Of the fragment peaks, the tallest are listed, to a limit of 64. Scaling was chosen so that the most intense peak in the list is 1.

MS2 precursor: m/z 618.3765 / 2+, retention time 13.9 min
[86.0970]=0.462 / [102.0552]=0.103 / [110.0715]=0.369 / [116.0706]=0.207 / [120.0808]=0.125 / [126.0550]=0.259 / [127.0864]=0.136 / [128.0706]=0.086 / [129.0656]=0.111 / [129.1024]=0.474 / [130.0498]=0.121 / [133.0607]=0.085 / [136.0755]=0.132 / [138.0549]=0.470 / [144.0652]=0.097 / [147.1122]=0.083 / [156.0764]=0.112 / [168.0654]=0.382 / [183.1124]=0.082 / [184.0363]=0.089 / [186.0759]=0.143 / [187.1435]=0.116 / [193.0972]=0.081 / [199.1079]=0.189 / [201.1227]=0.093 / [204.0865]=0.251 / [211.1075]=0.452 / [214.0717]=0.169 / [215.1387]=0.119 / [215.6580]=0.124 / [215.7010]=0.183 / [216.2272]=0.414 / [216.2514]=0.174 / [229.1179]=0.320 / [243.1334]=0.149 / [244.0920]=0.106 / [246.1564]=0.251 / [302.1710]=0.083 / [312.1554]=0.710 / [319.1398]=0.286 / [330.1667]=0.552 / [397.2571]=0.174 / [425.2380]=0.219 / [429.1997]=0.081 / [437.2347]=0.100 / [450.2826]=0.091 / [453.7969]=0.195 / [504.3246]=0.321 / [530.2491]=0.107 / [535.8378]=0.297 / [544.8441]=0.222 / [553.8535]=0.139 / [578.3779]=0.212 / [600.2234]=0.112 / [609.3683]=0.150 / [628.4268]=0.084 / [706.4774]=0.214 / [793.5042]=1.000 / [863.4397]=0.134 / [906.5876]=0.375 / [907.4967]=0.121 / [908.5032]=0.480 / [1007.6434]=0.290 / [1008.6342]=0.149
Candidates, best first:
#1 [Acetyl]-SVTISKKRKF, probability 0.99
Mods: acetylation on the N-terminus; Monoisotopic mass: 1234.7398 Da; Explained intensity: 50%; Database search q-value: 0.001; Species: Hermetia illucens
Peak labels:
450.2826,y3
578.3779,y4
706.4774,y5
793.5042,y6
397.2571,y6(2+)
906.5876,y7
453.7969,y7(2+)
1007.6434,y8
504.3246,y8(2+)
553.8535,y9(2+)
130.0498,b1
229.1179,b2
330.1667,b3
535.8378,b9(2+)
544.8441,y9-H2O(2+)
211.1075,b2-H2O
312.1554,b3-H2O
425.2380,b4-H2O
102.0552,a1
201.1227,a2
302.1710,a3
609.3683,precursor-H2O(2+)
187.1435,internal TI-CO
215.1387,internal TI
86.0970,L/I immonium
120.0808,F immonium

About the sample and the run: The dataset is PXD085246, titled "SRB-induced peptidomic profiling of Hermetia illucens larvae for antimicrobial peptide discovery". The sample originates from Hermetia illucens. The study looks for antimicrobial peptides that black soldier fly larvae make when challenged with the sulfate-reducing bacterium Desulfovibrio vulgaris. Fifth-instar larvae injected with D. vulgaris were compared with untreated control larvae by peptidomics, and upregulated peptides were screened as antimicrobial candidates. Sample details: material: whole larvae; time: fifth-instar larvae, 24 h after challenge; treatment: untreated control; extract: 8 M urea lysate, ultrafiltration filtrate (peptides). The peptides under study were measured in the absence of a protease digestion step. Mass spectrometer: Q Exactive HF-X. Fragmentation method: HCD.